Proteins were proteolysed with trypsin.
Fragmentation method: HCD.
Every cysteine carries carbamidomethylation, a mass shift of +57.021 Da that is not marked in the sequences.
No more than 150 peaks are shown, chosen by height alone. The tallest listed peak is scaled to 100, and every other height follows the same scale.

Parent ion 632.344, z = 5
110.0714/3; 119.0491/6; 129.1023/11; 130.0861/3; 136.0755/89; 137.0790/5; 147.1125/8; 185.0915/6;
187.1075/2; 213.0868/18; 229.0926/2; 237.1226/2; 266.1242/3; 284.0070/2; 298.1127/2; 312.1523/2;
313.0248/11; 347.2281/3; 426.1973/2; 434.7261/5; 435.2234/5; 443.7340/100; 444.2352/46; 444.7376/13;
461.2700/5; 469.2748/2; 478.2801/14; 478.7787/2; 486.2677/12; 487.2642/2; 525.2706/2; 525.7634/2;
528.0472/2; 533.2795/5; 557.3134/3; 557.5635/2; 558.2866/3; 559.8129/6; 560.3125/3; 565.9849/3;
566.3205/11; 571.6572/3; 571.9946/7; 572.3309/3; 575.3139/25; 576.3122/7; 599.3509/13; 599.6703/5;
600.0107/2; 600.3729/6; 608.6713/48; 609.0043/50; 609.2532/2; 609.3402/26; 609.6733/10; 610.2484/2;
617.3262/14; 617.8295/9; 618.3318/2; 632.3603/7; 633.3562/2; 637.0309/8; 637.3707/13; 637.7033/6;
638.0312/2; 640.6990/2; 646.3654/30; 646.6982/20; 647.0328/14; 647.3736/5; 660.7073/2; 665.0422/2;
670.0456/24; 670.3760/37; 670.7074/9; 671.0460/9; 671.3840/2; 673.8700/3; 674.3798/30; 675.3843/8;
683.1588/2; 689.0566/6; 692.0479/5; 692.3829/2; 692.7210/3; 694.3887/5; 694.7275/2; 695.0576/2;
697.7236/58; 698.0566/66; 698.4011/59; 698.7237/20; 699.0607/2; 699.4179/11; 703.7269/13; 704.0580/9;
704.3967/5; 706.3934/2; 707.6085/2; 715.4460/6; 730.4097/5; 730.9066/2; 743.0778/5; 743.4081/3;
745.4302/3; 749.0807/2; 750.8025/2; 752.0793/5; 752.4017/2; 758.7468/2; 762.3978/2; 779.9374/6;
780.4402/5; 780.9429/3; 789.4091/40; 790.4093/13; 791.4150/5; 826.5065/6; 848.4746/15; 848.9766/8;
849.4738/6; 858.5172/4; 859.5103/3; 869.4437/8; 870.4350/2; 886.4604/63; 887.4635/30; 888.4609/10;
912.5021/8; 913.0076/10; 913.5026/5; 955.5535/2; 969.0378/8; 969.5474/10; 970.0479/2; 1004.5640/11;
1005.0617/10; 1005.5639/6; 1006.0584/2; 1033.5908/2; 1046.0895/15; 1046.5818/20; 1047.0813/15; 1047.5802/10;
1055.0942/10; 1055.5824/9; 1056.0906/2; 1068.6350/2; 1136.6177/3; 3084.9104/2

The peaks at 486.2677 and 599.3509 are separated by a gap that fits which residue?
The distance between the peaks is 113.0832, which fits the residue mass of leucine or isoleucine (L/I), 113.0841.

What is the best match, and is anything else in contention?
RLTDLVKEYDLIVHQLATYPDVNNSIK
Estimated probability: 0.98
Runners-up: none found

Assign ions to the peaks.
immonium H 110.0714; y1-H2O 129.1023; y1-NH3 130.0861; immonium Y 136.0755; immonium Y isotope 137.0790; y1 147.1125; int. PD-CO 185.0915; int. PD 213.0868; int. NN 229.0926; int. HQ 266.1242; int. PDV 312.1523; y3 347.2281; int. PDVN 426.1973; y8-H2O 2+ 434.7261; y8-NH3 2+ 435.2234; y8 2+ 443.7340; y8 2+ isotope 444.2352; y8 2+ 2nd isotope 444.7376; y4 461.2700; b8-H2O 2+ 469.2748; b8 2+ 478.2801; b8 2+ isotope 478.7787; b4 486.2677; y9 2+ 525.2706; y5-NH3 558.2866; b9 2+ 559.8129; b9 2+ isotope 560.3125; b14 3+ 565.9849; y5 575.3139; y5 isotope 576.3122; b5 599.3509; b15 3+ 608.6713; b15 3+ isotope 609.0043; b15 3+ 2nd isotope 609.3402; b15 3+ 3rd isotope 609.6733; b10 2+ 617.3262; b10 2+ isotope 617.8295; b10 2+ 2nd isotope 618.3318; b16 3+ 646.3654; b16 3+ isotope 646.6982; b16 3+ 2nd isotope 647.0328; b17 3+ 670.0456; b17 3+ isotope 670.3760; b17 3+ 2nd isotope 670.7074; b17 3+ 3rd isotope 671.0460; b11 2+ 673.8700; y6 674.3798; y6 isotope 675.3843; b18 3+ 703.7269; b18 3+ isotope 704.0580; b18 3+ 2nd isotope 704.3967; b12 2+ 730.4097; b12 2+ isotope 730.9066; b13 2+ 779.9374; b13 2+ isotope 780.4402; b13 2+ 2nd isotope 780.9429; y7 789.4091; y7 isotope 790.4093; y7 2nd isotope 791.4150; b7 826.5065; b14 2+ 848.4746; b14 2+ isotope 848.9766; b14 2+ 2nd isotope 849.4738; y8 886.4604; y8 isotope 887.4635; y8 2nd isotope 888.4609; b15 2+ 912.5021; b15 2+ isotope 913.0076; b15 2+ 2nd isotope 913.5026; b8 955.5535; b16 2+ 969.0378; b16 2+ isotope 969.5474; b16 2+ 2nd isotope 970.0479; b17 2+ 1004.5640; b17 2+ isotope 1005.0617; b17 2+ 2nd isotope 1005.5639; b17 2+ 3rd isotope 1006.0584; b18-H2O 2+ 1046.0895; b18-H2O 2+ isotope 1046.5818; b18-H2O 2+ 2nd isotope 1047.0813; b18-H2O 2+ 3rd isotope 1047.5802; b18 2+ 1055.0942; b19 2+ 1136.6177